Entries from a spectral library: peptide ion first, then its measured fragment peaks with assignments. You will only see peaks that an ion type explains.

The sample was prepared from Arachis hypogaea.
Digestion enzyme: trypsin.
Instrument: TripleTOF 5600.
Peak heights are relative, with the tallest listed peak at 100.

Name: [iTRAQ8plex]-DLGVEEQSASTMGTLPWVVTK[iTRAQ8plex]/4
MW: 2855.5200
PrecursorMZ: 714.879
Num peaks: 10
420.238 79 b1
451.314 100 y1
533.321 20 b2
552.358 24 y2
590.337 48 b3
689.422 17 b4
750.497 19 y4
818.456 23 b5
947.496 24 b6
1075.541 16 b7
Confidence: 0.99

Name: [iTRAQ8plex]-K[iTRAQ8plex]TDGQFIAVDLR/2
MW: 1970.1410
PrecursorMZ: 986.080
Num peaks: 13
175.122 14 y1
288.203 100 y2
305.212 11 cleaved tag
403.230 11 y3
643.380 7 b6^2
735.434 7 b8^2
737.503 16 b1
838.554 5 b2
953.581 13 b3
977.065 7 prec-H2O^2
977.577 11 prec-NH3^2
1018.562 29 y9
1234.648 7 y11
Confidence: 0.99

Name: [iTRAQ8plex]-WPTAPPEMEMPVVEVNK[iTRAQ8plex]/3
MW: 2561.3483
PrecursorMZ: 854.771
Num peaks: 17
296.193 26 int. PVV
305.211 59 cleaved tag
324.155 47 int. PPE
451.311 69 y1
455.192 17 int. PPEM
463.294 49 a1
491.294 68 b1
565.356 42 y2
584.232 55 int. PPEME
664.424 33 y3
742.422 24 b4-H2O
760.425 100 b4
793.474 26 y4
892.533 37 y5
1088.668 52 y7
1343.627 18 b9
1474.666 19 b10
Confidence: 0.90